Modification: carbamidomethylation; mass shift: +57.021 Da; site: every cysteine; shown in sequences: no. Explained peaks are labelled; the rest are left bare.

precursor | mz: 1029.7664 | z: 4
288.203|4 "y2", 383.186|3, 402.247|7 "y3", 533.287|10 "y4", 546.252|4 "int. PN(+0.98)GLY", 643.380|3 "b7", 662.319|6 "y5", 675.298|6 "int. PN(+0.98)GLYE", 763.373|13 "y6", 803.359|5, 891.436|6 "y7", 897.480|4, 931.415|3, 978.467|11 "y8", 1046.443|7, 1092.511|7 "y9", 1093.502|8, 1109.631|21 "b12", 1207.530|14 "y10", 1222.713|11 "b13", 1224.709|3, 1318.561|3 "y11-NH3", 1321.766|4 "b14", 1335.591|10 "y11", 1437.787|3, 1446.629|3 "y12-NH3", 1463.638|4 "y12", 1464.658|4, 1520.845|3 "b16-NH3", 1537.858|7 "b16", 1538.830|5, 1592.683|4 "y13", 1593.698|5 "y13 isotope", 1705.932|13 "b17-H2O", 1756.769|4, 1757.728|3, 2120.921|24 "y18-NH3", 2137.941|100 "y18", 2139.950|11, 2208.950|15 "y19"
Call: VLSTGGKPIANAIVDTWLAAPN(+0.98)GLYEQQDNSQTEMNLR
Probability: 0.90
Elemental formula: C178H283N49O61S
Calculated monoisotopic mass: 4115.0270 Da
Error: +2.3 ppm
Cleavages seen: 19 of 37
Source protein: Uncharacterized protein (SMACR_00141, A0A8S8ZJ23)
Protein positions: 177-214

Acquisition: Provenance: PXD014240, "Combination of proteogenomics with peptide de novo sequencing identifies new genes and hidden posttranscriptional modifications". The sample was taken from Sordaria macrospora. Conditions of this sample: strain: R19027 (wild type); genotype: wild type; genome: PRJNA391581; material: mycelium; time: 7 days; medium: BMM liquid medium; method: trypsin digestion, pH 8. Digestion protease: trypsin.